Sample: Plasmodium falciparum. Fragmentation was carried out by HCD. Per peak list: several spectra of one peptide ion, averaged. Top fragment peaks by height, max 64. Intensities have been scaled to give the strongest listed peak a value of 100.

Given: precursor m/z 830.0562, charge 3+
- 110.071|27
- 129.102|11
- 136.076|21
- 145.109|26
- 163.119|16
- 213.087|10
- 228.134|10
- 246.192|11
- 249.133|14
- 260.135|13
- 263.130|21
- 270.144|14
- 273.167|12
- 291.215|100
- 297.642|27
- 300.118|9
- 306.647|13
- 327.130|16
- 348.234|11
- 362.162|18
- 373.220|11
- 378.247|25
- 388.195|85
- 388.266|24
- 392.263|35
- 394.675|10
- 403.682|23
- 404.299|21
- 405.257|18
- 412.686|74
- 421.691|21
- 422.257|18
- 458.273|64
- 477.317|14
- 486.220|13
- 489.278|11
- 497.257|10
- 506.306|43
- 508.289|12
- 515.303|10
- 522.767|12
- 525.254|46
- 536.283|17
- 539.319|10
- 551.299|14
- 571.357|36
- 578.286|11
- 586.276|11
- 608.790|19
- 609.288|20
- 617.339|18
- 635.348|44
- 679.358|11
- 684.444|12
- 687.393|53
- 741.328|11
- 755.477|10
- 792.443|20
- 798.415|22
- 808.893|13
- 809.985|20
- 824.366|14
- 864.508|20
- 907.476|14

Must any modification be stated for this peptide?
Yes, the peptide has an iTRAQ 4-plex tag on the N-terminus and an iTRAQ 4-plex tag on K19.

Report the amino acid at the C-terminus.
Lysine, symbol K.

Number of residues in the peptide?
It contains 19 residues.

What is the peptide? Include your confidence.
[iTRAQ4plex]-GADHSETFLNLDDMYENTK[iTRAQ4plex]
Match probability: 99%

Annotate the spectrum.
y1 at 291.215, y2 at 392.263, y3 at 506.306, y4 at 635.348, y5 at 798.415, b2 at 273.167, b3 at 388.195, b4 at 525.254, b4²⁺ at 263.130, b5²⁺ at 306.647, b6 at 741.328, b7²⁺ at 421.691, b10²⁺ at 608.790, y3-NH3 at 489.278, y4-H2O at 617.339, b5-H2O²⁺ at 297.642, b6-H2O²⁺ at 362.162, b7-H2O²⁺ at 412.686, b8-H2O²⁺ at 486.220, a4 at 497.257, int. LN at 228.134, immonium H at 110.071, immonium Y at 136.076, tag ion at 145.109, b10²⁺ M+1 at 609.288